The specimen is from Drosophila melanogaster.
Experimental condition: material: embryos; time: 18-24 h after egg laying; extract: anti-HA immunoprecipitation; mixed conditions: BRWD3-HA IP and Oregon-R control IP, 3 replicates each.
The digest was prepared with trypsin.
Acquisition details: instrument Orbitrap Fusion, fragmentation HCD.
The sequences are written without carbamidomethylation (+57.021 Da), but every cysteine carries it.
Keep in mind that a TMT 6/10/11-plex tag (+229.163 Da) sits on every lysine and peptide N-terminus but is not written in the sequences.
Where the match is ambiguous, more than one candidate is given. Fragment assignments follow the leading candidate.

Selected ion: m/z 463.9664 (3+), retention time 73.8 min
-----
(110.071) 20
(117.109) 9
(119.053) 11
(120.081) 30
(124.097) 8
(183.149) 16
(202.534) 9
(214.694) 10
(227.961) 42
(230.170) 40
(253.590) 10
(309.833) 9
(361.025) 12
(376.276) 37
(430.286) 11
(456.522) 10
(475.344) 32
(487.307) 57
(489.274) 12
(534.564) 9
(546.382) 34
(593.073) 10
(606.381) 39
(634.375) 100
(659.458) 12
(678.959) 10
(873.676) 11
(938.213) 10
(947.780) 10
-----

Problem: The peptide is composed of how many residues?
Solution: Number of residues: 9.

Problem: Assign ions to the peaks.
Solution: imm F = 120.081; intact tag = 230.170; y1 = 376.276; b2 = 430.286; y2 = 475.344; b3 = 487.307; y3 = 546.382; a4 = 606.381; b4 = 634.375; y4 = 659.458

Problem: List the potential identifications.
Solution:
#1 VTGFPLAVK, confident

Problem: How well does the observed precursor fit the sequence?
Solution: Error in ppm: -1.7 (calculated m/z 463.9672).

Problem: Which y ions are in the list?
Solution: y1, y2, y3 and y4.